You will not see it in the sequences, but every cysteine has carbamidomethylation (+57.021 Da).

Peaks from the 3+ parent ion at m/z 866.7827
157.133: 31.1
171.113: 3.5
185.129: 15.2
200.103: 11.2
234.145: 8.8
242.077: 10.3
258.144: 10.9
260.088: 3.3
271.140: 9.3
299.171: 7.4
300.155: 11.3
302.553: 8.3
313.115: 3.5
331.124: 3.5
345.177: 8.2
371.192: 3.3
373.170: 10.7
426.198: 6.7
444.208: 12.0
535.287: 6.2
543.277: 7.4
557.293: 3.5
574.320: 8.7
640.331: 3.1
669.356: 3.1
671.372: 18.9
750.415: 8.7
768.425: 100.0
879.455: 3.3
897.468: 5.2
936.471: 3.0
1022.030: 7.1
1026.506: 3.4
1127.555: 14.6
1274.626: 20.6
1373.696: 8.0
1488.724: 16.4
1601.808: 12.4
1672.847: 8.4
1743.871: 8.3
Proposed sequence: ALDSGIVAQAALDVFTEEPPPKDSK
How sure: near certain
Monoisotopic mass: 2597.3225 Da
Explained intensity: 90%
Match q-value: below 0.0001
From protein: D-3-phosphoglycerate dehydrogenase (KK1_008047, A0A151U7Q0)
Species: Cajanus cajan
Precursor neutral mass: 2597.326 Da
Order not fixed by the main ion series: A1-L2, S4-G5, V7-A8, P21-D23, S24-K25
Fragment matches:
234.145: y_2 +SK
574.320: y_5 +PKD
671.372: y_6 +P
768.425: y_7 +P
897.468: y_8 +E
1026.506: y_9 +E
1127.555: y_10 +T
1274.626: y_11 +F
1373.696: y_12 +V
1488.724: y_13 +D
1601.808: y_14 +L
1672.847: y_15 +A
1743.871: y_16 +A
936.471: y_17²⁺ +Q
185.129: b_2 +AL
300.155: b_3 +D
444.208: b_5 +SG
557.293: b_6 +I
750.415: y_7-H2O
879.455: y_8-H2O
426.198: b_5-H2O
157.133: a_2
171.113: int. GI
200.103: int. AQ
242.077: int. DSG-H2O
258.144: int. SGI
260.088: int. DSG
271.140: int. AQA
299.171: int. VAQ
371.192: int. AALD
373.170: int. LDSG
535.287: int. PPPKD

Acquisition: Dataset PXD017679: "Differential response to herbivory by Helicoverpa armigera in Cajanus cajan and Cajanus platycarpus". The biological material was derived from Cajanus cajan. Recorded for this sample: material: leaf. Protein cleavage by trypsin. Measurements were performed with Q Exactive HF as the instrument.